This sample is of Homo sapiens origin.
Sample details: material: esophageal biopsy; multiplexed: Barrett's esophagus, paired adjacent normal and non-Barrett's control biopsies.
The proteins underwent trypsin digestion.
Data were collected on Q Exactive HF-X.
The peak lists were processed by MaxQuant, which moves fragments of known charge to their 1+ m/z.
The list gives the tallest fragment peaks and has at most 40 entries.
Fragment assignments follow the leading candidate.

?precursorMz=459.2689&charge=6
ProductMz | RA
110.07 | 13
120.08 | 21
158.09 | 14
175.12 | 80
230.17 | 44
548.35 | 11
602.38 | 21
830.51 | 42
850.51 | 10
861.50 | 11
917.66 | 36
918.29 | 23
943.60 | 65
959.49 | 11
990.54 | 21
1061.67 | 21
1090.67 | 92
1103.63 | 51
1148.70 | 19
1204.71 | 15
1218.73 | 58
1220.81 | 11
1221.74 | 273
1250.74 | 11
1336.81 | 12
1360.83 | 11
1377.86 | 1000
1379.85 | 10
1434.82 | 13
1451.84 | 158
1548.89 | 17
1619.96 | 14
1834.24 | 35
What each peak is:
| m/z | ion |
|---|---|
| 110.07 | H immonium |
| 158.09 | y1-NH3 |
| 175.12 | y1 |
| 230.17 | intact tag |
| 850.51 | b5 |
| 861.50 | y5 |
| 990.54 | y6 |
| 1103.63 | y7 |
| 1336.81 | b7 |
| 1434.82 | b8-NH3 |
| 1451.84 | b8 |
| 1548.89 | b9 |
Peptide call: (tmt)-EVVRHEK(tmt)DPVLEK(tmt)EAER
ID confidence: high, 99%
Monoisotopic mass: 2749.5695 Da | Matched intensity: 20% | Bonds covered: 8 of 16 | Protein: Envoplakin (EVPL, Q92817) | Protein positions: 1316-1332 | Order not shown by the fragments: E1-H5, E6-K7, K13-E16